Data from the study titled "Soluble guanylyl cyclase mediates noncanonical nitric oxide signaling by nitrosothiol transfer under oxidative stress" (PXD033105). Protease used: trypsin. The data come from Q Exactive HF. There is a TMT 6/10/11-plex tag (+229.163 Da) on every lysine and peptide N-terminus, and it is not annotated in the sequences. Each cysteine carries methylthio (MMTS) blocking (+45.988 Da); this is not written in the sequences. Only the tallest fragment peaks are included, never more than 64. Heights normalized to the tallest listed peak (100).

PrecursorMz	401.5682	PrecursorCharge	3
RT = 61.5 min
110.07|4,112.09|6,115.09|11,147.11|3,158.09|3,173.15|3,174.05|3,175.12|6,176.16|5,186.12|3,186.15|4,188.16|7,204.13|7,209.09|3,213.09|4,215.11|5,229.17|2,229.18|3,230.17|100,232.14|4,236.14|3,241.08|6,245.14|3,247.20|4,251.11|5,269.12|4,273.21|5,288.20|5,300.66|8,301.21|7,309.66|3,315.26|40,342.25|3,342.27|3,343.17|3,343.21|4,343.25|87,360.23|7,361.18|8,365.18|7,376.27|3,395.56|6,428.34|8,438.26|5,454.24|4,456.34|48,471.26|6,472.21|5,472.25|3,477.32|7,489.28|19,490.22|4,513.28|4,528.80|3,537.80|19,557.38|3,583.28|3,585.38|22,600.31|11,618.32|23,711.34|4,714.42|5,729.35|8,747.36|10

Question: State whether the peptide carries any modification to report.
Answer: No, nothing to report.

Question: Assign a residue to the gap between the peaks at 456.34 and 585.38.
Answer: The gap amounts to 129.04; the matching residue is glutamate (E) at residue mass 129.04.

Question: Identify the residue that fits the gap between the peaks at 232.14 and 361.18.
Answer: The step is 129.04; glutamate (E) has residue mass 129.04 and matches it.

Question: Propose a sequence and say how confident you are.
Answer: ILESVAEGR (secure, 99%)

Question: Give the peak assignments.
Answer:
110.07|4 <?>,112.09|6 <Imm-R-NH3>,115.09|11 <?>,147.11|3 <?>,158.09|3 <y1-NH3>,173.15|3 <?>,174.05|3 <?>,175.12|6 <y1>,176.16|5 <?>,186.12|3 <?>,186.15|4 <?>,188.16|7 <?>,204.13|7 <?>,209.09|3 <?>,213.09|4 <?>,215.11|5 <y2-NH3>,229.17|2 <?>,229.18|3 <?>,230.17|100 <intact tag>,232.14|4 <y2>,236.14|3 <?>,241.08|6 <?>,245.14|3 <?>,247.20|4 <?>,251.11|5 <?>,269.12|4 <?>,273.21|5 <?>,288.20|5 <?>,300.66|8 <y6-H2O^2>,301.21|7 <?>,309.66|3 <y6^2>,315.26|40 <a1>,342.25|3 <?>,342.27|3 <?>,343.17|3 <y3-H2O>,343.21|4 <?>,343.25|87 <b1>,360.23|7 <?>,361.18|8 <y3>,365.18|7 <y7-H2O^2>,376.27|3 <?>,395.56|6 <prec-H2O^3>,428.34|8 <a2>,438.26|5 <?>,454.24|4 <?>,456.34|48 <b2>,471.26|6 <?>,472.21|5 <?>,472.25|3 <?>,477.32|7 <?>,489.28|19 <?>,490.22|4 <?>,513.28|4 <?>,528.80|3 <?>,537.80|19 <?>,557.38|3 <a3>,583.28|3 <?>,585.38|22 <b3>,600.31|11 <y6-H2O>,618.32|23 <y6>,711.34|4 <?>,714.42|5 <?>,729.35|8 <y7-H2O>,747.36|10 <y7>

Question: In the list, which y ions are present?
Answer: y1, y2, y3, y6 and y7.